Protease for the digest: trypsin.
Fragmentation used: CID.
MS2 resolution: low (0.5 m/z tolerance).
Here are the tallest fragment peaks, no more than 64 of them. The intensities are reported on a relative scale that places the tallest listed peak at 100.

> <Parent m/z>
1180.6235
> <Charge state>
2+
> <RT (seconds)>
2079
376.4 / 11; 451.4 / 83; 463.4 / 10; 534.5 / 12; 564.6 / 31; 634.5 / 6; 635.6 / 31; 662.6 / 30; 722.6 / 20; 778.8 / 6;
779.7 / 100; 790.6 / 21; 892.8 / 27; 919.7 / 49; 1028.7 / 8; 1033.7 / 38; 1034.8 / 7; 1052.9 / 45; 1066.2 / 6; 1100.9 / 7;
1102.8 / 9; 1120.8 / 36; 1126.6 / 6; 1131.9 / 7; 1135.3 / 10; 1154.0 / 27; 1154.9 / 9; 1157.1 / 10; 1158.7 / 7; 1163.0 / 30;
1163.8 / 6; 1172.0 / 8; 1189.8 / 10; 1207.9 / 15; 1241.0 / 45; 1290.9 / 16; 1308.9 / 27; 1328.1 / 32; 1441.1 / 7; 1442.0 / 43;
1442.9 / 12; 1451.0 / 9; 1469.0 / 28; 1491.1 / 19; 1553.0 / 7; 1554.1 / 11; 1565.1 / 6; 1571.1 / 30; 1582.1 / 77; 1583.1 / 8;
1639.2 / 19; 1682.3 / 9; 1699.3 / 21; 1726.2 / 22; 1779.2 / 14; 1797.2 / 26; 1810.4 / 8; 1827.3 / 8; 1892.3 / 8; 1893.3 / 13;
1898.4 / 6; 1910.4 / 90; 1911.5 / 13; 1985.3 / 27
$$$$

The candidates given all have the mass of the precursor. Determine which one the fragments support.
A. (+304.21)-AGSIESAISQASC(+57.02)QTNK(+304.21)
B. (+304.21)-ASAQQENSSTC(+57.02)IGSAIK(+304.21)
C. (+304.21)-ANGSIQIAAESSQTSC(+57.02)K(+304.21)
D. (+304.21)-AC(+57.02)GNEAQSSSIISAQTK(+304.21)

Best fit: B
b and y ions with a match: 9 for A, 32 for B, 5 for C and 4 for D.

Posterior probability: 0.99
Peak assignments: y1 at 451.4 | y2 at 564.6 | y3 at 635.6 | y4 at 722.6 | y5 at 779.7 | y6 at 892.8 | y7 at 1052.9 | y8 at 1154.0 | y9 at 1241.0 | y10 at 1328.1 | y11 at 1442.0 | y12 at 1571.1 | y13 at 1699.3 | y14 at 1827.3 | y15 at 1898.4 | y16 at 1985.3 | b1 at 376.4 | b2 at 463.4 | b3 at 534.5 | b4 at 662.6 | b5 at 790.6 | b6 at 919.7 | b7 at 1033.7 | b8 at 1120.8 | b9 at 1207.9 | b10 at 1308.9 | b11 at 1469.0 | b12 at 1582.1 | b13 at 1639.2 | b14 at 1726.2 | b15 at 1797.2 | b16 at 1910.4 | y12-H2O at 1553.0 | b8-H2O at 1102.8 | b9-H2O at 1189.8 | b10-H2O at 1290.9 | b11-H2O at 1451.0 | b12-NH3 at 1565.1 | b15-H2O at 1779.2 | b16-H2O at 1892.3 | b16-NH3 at 1893.3 | a4 at 634.5 | a11 at 1441.1 | y12-NH3 or a12 at 1554.1 | p-H2O²⁺ at 1172.0 | b7 13C at 1034.8 | y8 13C at 1154.9 | y11 13C at 1442.9 | b12 13C at 1583.1 | b16 13C at 1911.5